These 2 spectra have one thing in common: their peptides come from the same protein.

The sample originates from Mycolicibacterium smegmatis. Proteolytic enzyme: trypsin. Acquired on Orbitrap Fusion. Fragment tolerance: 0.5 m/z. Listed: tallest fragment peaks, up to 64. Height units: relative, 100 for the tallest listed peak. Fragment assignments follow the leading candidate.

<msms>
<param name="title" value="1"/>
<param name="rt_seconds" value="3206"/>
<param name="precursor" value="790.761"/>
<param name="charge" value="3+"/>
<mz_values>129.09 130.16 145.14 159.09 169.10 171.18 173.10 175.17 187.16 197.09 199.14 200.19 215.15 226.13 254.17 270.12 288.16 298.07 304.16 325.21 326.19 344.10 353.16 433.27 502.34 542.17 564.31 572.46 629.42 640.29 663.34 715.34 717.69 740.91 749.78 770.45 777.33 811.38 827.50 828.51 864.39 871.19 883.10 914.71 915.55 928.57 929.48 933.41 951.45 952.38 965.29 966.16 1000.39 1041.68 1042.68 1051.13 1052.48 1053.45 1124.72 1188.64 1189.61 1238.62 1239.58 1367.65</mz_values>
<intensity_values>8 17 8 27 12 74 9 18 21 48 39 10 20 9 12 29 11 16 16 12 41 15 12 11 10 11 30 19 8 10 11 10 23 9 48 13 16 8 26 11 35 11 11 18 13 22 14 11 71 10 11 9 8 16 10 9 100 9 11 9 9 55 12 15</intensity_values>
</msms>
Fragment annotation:
572.46: y5
770.45: y7 +PT
827.50: y8 +G
928.57: y9 +T
1041.68: y10 +L
1188.64: y11 +M[Oxidation]
749.78: y14++ +PVI
871.19: y17++ +GAD
914.71: y18++ +S
965.29: y19++ +T
1051.13: y21++ +TA
199.14: b2 +VV
270.12: b3 +A
129.09: y1-H2O
130.16: y1-NH3
353.16: b4-H2O
171.18: a2
828.51: y8 13C
929.48: y9 13C
1042.68: y10 13C
1189.61: y11 13C
Possible sequences:
1. VVATATSGADPVIM[Oxidation]LTGPTPATRK (0.99)

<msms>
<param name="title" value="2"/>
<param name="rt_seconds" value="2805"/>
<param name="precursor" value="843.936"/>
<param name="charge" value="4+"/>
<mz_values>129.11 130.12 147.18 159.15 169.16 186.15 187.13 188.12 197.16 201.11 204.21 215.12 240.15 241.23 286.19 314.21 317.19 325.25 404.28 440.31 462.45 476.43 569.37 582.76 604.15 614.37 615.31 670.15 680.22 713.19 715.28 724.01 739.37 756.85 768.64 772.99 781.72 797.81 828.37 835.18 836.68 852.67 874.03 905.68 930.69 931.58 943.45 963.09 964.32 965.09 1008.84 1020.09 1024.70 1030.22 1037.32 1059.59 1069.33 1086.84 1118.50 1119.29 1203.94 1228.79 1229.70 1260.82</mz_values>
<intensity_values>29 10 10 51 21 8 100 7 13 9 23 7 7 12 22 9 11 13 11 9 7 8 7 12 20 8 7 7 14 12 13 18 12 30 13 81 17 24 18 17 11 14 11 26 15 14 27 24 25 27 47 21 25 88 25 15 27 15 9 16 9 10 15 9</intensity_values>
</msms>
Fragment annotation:
147.18: y1 +K
204.21: y2 +G
317.19: y3 +L
404.28: y4 +S
905.68: y16++
604.15: y16+++
963.09: y17++ +D
680.22: y18+++ +L
1069.33: y19++ +V
713.19: y19+++
1118.50: y20++ +V
1203.94: y22++ +GL
1260.82: y23++ +N
1030.22: y28+++
187.13: b2 +SV
286.19: b3 +V
1024.70: b10
569.37: b11++ +L
129.11: y1-H2O
186.15: y2-H2O
614.37: y6-H2O
169.16: b2-H2O
159.15: a2
Possible sequences:
1. SVVPVKDQNGLVVLDHDEHM[Oxidation]RPGTTVESLGK (0.99)

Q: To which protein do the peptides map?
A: Acetyl-CoA acetyltransferase (MSMEG_5721, A0R466).

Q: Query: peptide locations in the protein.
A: SVVPVKDQNGLVVLDHDEHMRPGTTVESLGK (190-220), VVATATSGADPVIMLTGPTPATRK (286-309).

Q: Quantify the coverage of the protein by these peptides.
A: 55/403 residues (14%).